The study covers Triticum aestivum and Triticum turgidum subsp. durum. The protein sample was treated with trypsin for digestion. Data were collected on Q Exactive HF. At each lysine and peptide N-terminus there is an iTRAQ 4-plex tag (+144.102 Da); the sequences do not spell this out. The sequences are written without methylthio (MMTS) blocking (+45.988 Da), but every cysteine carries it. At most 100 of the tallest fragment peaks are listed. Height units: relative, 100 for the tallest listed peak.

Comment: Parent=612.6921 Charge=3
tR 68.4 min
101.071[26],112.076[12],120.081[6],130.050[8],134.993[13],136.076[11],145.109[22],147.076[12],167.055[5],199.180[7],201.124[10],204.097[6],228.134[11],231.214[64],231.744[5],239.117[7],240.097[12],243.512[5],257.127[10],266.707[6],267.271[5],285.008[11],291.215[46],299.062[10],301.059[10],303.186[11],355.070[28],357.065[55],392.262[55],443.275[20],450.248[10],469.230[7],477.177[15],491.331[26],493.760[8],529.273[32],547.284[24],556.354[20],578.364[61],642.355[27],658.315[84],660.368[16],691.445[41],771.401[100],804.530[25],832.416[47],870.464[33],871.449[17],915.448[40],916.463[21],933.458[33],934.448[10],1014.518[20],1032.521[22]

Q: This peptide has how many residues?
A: Length: 15 residues.

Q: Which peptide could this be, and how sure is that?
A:
  DLSSIGDTVIISVTK - 0.99

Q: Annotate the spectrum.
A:
y_4 578.364
y_2 392.262
b_7 832.416
y_1 291.215
y_5 691.445
b_8-H2O 915.448
b_8 933.458
b_4-H2O 529.273
b_5-H2O 642.355
y_3 491.331
y_6 804.530
b_4 547.284
intact tag 145.109
b_9-H2O 1014.518
b_5 660.368
internal LS 201.124

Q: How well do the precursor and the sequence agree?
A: That is an error of +2.7 ppm, since the calculated m/z is 612.6905.